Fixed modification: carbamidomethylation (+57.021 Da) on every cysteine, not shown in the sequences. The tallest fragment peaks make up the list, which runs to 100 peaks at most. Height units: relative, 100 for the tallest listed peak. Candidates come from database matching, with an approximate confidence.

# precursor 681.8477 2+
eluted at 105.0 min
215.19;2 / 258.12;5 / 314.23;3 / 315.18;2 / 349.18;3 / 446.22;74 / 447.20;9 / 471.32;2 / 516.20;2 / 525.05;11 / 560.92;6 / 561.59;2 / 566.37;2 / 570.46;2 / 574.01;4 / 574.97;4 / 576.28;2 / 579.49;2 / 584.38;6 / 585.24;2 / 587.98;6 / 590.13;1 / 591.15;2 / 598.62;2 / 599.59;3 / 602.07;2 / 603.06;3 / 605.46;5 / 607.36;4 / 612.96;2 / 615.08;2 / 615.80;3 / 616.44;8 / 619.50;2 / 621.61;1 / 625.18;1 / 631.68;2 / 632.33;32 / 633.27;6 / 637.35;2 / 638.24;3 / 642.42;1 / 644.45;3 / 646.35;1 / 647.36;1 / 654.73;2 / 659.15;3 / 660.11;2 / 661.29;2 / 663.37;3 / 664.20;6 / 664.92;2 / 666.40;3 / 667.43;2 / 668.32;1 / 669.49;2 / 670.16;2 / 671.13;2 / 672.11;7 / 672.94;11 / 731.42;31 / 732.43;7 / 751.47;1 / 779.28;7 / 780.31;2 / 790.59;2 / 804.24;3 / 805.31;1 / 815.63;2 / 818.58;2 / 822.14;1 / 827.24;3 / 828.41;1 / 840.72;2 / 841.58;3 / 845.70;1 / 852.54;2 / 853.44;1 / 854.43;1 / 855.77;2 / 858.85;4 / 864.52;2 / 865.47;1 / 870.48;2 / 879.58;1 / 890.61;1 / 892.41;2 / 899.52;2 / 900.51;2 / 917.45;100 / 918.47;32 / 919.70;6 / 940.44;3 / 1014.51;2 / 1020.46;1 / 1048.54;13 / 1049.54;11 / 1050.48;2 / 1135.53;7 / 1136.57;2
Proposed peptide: VQDKIFWPCGL
Probability correct: 99%
Molecular formula: C64H95N15O16S
Calculated mass: 1361.6802 Da
Precursor mass error: +0.5 ppm
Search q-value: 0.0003
From protein: Low-density lipoprotein receptor-related protein 2 (LRP2, P98164)
Position in protein: 1593-1603
Organism: Homo sapiens
Observed mass: 1361.681 Da
Termini: one end was not made by the enzyme
Identified fragments: y3+ = 349.18, y4+ = 446.22, y4+ M+1 = 447.20, b4+ = 471.32, b5+ = 584.38, b5+ M+1 = 585.24, y5+ = 632.33, y5+ M+1 = 633.27, precursor-H2O++ = 672.94, b6+ = 731.42, b6+ M+1 = 732.43, y6+ = 779.28, y6+ M+1 = 780.31, y7+ = 892.41, b7+ = 917.45, b7+ M+1 = 918.47, y9+ = 1135.53, y9+ M+1 = 1136.57

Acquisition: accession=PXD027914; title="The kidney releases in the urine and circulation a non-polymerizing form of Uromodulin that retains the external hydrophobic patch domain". The material is from Homo sapiens. Sample conditions: method: Orbitrap Fusion Lumos, chymotrypsin digest, CID. The protease used was chymotrypsin. The method of fragmentation was CID. Low-resolution MS/MS; allow 0.5 m/z on fragment masses.